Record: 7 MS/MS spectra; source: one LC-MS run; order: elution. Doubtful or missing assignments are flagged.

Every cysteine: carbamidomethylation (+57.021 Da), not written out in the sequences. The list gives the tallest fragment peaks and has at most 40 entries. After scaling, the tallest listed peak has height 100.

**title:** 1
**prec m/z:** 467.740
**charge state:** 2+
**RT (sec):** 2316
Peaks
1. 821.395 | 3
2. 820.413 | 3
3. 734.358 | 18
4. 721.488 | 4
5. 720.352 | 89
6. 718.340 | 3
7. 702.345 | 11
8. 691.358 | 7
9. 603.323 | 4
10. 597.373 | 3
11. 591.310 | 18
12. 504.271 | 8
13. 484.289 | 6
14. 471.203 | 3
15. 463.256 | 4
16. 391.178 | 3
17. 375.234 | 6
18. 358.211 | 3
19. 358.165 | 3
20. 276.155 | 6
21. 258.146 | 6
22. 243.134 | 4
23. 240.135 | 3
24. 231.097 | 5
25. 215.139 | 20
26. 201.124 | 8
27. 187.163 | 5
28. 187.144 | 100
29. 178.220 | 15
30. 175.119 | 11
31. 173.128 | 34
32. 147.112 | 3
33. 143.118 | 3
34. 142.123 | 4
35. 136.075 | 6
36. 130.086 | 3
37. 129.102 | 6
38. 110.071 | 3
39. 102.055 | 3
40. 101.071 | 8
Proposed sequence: TVTEIDEK, very likely
Interpreted peaks:
102.055,Imm-E
129.102,y1-18
130.086,y1-17
147.112,y1
173.128,a2
201.124,b2
258.146,y2-18
276.155,y2
391.178,y3
504.271,y4
734.358,y6

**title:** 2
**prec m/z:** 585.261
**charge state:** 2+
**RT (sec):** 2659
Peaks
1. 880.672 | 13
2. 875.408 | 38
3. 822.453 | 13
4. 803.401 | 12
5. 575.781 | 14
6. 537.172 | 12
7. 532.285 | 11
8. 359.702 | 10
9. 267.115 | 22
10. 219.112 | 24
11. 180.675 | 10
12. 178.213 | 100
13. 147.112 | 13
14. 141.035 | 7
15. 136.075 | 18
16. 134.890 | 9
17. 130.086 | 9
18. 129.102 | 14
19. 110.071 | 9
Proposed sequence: YMEENDQLK, likely
Interpreted peaks:
129.102,y1-18
130.086,y1-17
136.075,Imm-Y
147.112,y1
267.115,a2
875.408,y7

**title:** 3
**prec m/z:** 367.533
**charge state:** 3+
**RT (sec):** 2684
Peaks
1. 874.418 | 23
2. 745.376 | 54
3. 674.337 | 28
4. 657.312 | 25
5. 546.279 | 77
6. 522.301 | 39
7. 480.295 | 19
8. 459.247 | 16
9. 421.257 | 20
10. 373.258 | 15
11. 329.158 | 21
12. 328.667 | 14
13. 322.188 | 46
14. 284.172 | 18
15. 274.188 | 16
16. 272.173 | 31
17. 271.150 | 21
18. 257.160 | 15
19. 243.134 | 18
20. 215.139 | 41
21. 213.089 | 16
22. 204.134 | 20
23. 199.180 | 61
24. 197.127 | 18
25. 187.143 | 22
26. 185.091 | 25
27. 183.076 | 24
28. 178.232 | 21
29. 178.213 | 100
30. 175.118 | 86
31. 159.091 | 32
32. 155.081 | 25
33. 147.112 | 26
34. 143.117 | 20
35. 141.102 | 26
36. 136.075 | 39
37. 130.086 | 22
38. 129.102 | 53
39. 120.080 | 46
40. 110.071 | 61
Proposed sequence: LLEAQSHFR, near certain
Interpreted peaks:
110.071,Imm-H
120.080,Imm-F
175.118,y1
199.180,a2
215.139,LE-28 internal
243.134,LE internal
322.188,y2
328.667,y5-18^2
329.158,y5-17^2
459.247,y3
546.279,y4
657.312,y5-17
674.337,y5
745.376,y6
874.418,y7

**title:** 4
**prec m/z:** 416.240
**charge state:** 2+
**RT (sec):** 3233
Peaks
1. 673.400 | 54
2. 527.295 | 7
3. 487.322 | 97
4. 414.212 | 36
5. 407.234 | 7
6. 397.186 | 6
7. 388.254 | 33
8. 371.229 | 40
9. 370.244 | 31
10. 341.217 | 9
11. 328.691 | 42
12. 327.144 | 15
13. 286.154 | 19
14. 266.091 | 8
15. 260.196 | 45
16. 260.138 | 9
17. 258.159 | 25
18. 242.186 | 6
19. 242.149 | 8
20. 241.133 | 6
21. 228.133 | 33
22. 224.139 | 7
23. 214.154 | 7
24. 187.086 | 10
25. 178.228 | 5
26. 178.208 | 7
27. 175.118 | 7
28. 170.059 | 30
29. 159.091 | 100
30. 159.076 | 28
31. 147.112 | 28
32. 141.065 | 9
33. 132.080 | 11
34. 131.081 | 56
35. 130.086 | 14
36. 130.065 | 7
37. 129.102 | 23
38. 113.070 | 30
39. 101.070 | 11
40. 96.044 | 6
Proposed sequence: GTWVQLK, very likely
Interpreted peaks:
101.070,Imm-Q
129.102,y1-18
130.086,y1-17
131.081,a2
141.065,b2-18
147.112,y1
159.076,b2
159.091,Imm-W
214.154,QL-28 internal
228.133,VQ internal
242.149,QL internal
242.186,y2-18
258.159,WV-28 internal
260.196,y2
286.154,WV internal
327.144,b3-18
328.691,y5-17^2
341.217,VQL internal
370.244,y3-18
371.229,y3-17
388.254,y3
407.234,precursor-18^2
414.212,WVQ internal
487.322,y4
527.295,WVQL internal
673.400,y5

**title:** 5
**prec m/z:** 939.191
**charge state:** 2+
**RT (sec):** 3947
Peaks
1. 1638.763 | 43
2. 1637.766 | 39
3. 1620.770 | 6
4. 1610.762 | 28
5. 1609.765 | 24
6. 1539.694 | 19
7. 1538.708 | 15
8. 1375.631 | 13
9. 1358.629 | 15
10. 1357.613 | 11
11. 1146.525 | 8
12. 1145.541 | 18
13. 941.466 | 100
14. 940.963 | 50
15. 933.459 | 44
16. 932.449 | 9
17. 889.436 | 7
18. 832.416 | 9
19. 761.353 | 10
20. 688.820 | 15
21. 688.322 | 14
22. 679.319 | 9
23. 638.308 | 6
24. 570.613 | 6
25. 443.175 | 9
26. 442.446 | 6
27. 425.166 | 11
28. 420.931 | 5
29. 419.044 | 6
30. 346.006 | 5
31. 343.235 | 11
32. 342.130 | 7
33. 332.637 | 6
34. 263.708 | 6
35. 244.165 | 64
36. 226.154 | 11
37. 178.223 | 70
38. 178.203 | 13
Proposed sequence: no reliable match

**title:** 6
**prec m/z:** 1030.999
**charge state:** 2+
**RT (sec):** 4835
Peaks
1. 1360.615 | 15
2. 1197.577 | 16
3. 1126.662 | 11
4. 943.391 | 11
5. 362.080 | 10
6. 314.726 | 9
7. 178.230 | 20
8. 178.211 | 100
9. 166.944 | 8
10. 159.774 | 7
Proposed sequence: MNLTQLYGSNTAGYIVCR, toss-up
Interpreted peaks:
1197.577,y11
1360.615,y12

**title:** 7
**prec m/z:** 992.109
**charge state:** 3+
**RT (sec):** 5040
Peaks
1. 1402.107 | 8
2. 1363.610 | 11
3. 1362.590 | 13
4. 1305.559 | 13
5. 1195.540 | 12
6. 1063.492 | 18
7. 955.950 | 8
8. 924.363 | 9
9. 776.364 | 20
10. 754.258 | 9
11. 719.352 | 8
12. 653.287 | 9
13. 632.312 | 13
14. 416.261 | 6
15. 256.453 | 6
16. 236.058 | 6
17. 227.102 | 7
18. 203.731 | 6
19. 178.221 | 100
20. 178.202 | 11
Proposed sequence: FSHDADPEVSYNSIFAMGMVGSGTNNAR, toss-up
Interpreted peaks:
632.312,y6
719.352,y7
776.364,y8
1063.492,y11

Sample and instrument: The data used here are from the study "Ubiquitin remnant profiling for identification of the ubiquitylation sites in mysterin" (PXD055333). organism=Homo sapiens. Experimental condition: strain: HEK293T; material: cells; genotype: mysterin RING finger and ATPase mutant (H4014N/K2426A/K2775A) overexpression; extract: K-ε-GG ubiquitin remnant peptide enrichment. Peptides were generated by digestion with trypsin. Instrument: Orbitrap Fusion Lumos; fragmentation: HCD.